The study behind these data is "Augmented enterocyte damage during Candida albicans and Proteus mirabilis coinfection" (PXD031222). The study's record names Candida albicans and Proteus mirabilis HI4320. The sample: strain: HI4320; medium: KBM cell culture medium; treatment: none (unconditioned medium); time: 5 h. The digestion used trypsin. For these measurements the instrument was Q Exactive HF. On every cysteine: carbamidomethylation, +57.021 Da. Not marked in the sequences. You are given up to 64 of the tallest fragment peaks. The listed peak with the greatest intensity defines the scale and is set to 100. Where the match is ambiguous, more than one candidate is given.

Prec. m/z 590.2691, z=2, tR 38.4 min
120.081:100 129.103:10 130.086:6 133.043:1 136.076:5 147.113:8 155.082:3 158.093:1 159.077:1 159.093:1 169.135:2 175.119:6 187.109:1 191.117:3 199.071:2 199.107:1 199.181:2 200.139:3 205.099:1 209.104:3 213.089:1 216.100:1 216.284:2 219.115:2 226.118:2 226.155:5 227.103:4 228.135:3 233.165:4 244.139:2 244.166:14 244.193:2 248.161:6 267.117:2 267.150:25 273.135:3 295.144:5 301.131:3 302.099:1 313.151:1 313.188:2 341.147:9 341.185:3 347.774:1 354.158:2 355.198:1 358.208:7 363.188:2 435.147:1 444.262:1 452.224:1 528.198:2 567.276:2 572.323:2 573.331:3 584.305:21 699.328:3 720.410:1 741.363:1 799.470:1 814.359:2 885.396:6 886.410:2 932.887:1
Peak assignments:
| m/z | ion |
|---|---|
| 147.113 | y1 |
| 244.166 | y2 |
| 358.208 | y3 |
| 584.305 | y5 |
| 699.328 | y6 |
| 814.359 | y7 |
| 885.396 | y8 |
| 295.144 | b2 |
| 129.103 | y1-H2O |
| 130.086 | y1-NH3 |
| 226.155 | y2-H2O |
| 341.185 | y3-NH3 |
| 567.276 | y5-NH3 |
| 267.150 | a2 |
| 191.117 | int. FA-CO |
| 199.107 | int. PE-CO |
| 213.089 | int. DP |
| 219.115 | int. FA |
| 227.103 | int. PE |
| 302.099 | int. ADD |
| 341.147 | int. PEN |
| 120.081 | immonium F |
Best match: FFADDPENPK [99%]
Formula: C54H74N12O18
Calculated monoisotopic mass: 1178.5244 Da
Precursor error: -0.6 ppm
Matched intensity: 73%
From protein: Uncharacterized protein (PMI1995, B4F0L3)
Species: Proteus mirabilis
Precursor neutral mass: 1178.524 Da
Order not fixed by the main ion series: P6-E7